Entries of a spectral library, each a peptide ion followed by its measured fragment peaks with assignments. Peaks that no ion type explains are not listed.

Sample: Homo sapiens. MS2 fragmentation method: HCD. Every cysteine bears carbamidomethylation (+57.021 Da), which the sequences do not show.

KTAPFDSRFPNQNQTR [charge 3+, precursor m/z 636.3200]
101.071 ... 33 immonium Q | 101.108 ... 11 a1 | 120.081 ... 39 immonium F | 175.119 ... 51 y1 | 212.138 ... 13 b2-H2O |
301.186 ... 17 b3 | 624.314 ... 100 y10^2 | 681.825 ... 13 y11^2 | 755.362 ... 15 y12^2 | 795.378 ... 15 y13-NH3^2 |
803.888 ... 63 y13^2 | 839.406 ... 51 y14^2 | 857.424 ... 24 y7 | 889.929 ... 42 y15^2 | 1004.487 ... 14 y8
Match probability: 99%